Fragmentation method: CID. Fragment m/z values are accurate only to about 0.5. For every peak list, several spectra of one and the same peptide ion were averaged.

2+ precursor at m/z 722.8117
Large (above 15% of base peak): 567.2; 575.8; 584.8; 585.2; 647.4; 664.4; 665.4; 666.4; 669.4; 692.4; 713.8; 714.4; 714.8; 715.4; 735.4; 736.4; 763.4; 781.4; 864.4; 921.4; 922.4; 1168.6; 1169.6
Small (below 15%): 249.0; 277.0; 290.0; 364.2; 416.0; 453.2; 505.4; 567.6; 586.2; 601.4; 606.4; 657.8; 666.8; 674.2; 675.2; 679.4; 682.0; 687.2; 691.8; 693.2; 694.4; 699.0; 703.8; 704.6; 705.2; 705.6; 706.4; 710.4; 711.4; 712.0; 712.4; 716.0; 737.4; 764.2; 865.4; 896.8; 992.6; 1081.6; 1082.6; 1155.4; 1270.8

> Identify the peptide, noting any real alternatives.
LYSC(cam)GEAPNYDR, 0.99

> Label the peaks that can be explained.
y2 290.0
y3 453.2
y4 567.2
y5 664.4
y6 735.4
y7 864.4
y8 921.4
y9 1081.6
y10 1168.6
y10 2+ 584.8
b2 277.0
b3 364.2
b6 710.4
b7 781.4
b9 992.6
b10 1155.4
y5-NH3 647.4
b6-H2O 692.4
b7-H2O 763.4
prec-H2O 2+ 713.8
y5 isotope 665.4
y6 isotope 736.4
y7 isotope 865.4
y8 isotope 922.4
y9 isotope 1082.6
y10 isotope 1169.6

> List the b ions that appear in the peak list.
b2, b3, b6, b7, b9 and b10.

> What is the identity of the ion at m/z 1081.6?
m/z 1081.6 is identified as y9, representing the last 9 residues (CGEAPNYDR), charge 1+.